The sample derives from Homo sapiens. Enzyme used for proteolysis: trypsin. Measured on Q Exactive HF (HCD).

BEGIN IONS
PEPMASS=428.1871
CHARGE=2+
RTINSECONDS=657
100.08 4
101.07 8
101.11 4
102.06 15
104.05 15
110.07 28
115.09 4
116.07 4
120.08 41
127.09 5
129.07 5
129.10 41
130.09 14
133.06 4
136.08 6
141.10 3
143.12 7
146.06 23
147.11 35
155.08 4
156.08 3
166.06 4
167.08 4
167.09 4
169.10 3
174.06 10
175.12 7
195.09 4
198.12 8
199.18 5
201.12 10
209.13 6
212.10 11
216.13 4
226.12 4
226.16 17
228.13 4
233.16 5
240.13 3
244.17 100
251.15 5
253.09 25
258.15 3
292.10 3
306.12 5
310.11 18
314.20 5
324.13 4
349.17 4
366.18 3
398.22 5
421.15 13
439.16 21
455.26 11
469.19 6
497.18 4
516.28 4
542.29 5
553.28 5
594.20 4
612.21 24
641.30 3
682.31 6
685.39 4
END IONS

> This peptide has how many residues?
Number of residues: 7.

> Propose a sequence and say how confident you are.
#1 [+42.0106]-MEGHDPK (confidence 99%)

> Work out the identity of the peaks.
101.11 immonium K; 102.06 immonium E; 104.05 immonium M; 110.07 immonium H; 129.10 y1-H2O; 130.09 y1-NH3; 146.06 a1; 147.11 y1; 174.06 b1; 226.16 y2-H2O; 244.17 y2; 306.12 int(EGH-H2O); 310.11 int(GHD); 324.13 int(EGH); 439.16 int(EGHD); 469.19 a4; 497.18 b4; 553.28 y5; 594.20 b5-H2O; 612.21 b5; 682.31 y6

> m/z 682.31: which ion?
At m/z 682.31: y6, corresponding to the last 6 residues (EGHDPK), charge 1+.

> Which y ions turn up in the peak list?
y1, y2, y5 and y6.

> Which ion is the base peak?
For m/z 244.17, the assignment is y2: the last 2 residues (PK), charge 1+.